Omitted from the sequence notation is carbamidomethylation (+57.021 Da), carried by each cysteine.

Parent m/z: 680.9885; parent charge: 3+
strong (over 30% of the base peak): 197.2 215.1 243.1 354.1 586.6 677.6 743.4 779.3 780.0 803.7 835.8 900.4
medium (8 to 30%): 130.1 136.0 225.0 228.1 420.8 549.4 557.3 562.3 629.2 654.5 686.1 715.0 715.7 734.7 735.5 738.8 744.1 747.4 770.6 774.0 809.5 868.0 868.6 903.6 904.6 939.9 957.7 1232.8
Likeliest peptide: EIELADRFENM[Oxidation]GAQM[Oxidation]VR
Confidence: near certain
Runners-up: none in contention
PTMs: oxidation on M11 and oxidation on M15
Formula: C84H137N25O30S2
Calculated monoisotopic mass: 2039.9405 Da
Bonds covered: 7 of 16
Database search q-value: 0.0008
Labelled peaks: a2 = 215.1, b2-H2O = 225.0, b2 = 243.1, b3-H2O = 354.1, y4 = 549.4, y14(3+) = 557.3, y6 = 677.6, y11(2+) = 686.1, y12(2+) = 743.4, y13(2+) = 779.3, b7-H2O = 809.5, y14(2+) = 835.8, y15(2+) = 900.4

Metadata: The biological source of the sample is Methylorubrum extorquens PA1. Sample details: strain: PA1; material: bacterial cells. The digest was prepared with trypsin. Acquisition details: instrument Orbitrap Fusion, fragmentation HCD. The fragment scans are low resolution (about ±0.5 m/z).